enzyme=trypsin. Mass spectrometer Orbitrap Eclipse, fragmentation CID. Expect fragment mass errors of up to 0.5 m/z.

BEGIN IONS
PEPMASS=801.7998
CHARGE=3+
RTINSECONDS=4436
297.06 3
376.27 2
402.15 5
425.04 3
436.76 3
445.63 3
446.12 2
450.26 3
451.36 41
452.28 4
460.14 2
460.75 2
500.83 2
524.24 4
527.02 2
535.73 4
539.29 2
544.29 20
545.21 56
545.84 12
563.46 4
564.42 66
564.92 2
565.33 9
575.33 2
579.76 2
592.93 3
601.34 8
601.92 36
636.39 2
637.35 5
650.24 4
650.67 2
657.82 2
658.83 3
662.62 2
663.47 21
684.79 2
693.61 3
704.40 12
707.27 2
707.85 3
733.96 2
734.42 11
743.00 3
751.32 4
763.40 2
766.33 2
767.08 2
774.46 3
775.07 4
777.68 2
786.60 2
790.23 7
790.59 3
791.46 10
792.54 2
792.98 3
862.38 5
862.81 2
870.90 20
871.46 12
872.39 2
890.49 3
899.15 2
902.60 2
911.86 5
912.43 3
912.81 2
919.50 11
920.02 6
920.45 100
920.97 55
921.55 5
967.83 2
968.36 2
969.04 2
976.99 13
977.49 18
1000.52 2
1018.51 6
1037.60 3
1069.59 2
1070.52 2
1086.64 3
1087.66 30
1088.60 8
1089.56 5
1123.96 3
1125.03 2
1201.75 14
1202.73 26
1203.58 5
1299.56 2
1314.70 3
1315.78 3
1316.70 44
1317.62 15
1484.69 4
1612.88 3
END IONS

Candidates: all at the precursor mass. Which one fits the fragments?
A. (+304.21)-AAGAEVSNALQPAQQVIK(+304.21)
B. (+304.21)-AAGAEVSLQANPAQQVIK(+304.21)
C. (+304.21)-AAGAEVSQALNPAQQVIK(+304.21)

The answer is C. b and y ions matched to peaks: 15 for A, 19 for B and 23 for C.

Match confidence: almost certain, 99%
Labelled peaks: 451.36 y1, 564.42 y2, 663.47 y3, 791.46 y4, 919.50 y5, 1087.66 y7, 544.29 y7^2, 1201.75 y8, 601.34 y8^2, 693.61 y10^2, 376.27 b1, 575.33 b4, 704.40 b5, 890.49 b7, 1018.51 b8, 545.21 b9^2, 1202.73 b10, 601.92 b10^2, 1316.70 b11, 658.83 b11^2, 743.00 b13^2, 1612.88 b14, 870.90 b15^2, 920.45 b16^2, 977.49 b17^2, 774.46 y4-17, 452.28 y1 13C, 792.54 y4 13C, 1088.60 y7 13C, 1203.58 b10 13C, 1317.62 b11 13C